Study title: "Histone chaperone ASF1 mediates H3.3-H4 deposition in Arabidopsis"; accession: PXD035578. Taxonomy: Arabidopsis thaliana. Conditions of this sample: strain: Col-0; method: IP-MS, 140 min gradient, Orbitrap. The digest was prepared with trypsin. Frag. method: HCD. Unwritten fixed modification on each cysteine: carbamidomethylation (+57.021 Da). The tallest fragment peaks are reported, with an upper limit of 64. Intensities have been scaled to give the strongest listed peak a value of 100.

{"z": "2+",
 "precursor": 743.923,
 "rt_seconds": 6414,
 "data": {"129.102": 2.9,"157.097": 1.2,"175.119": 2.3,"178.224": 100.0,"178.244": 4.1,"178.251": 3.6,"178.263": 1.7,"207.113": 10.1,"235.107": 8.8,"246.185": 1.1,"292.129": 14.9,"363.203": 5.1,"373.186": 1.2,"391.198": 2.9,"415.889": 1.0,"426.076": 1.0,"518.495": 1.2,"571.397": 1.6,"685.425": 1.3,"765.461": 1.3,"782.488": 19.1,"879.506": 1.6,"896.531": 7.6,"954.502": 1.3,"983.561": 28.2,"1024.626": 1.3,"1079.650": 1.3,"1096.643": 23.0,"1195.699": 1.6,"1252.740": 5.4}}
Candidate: SFGVISNPNLLGIR (0.99)
Elemental formula: C67H111N19O19 | Theoretical neutral mass: 1485.8304 Da | Explained intensity: 53% | Backbone bonds with an ion: 8 of 13
Peak labels: {"175.119": "y1", "571.397": "y5", "782.488": "y7", "896.531": "y8", "983.561": "y9", "1096.643": "y10", "1252.740": "y12", "235.107": "b2", "292.129": "b3", "391.198": "b4", "765.461": "y7-17", "879.506": "y8-17", "373.186": "b4-18", "207.113": "a2", "363.203": "a4", "129.102": "int. GV-28", "157.097": "int. GV"}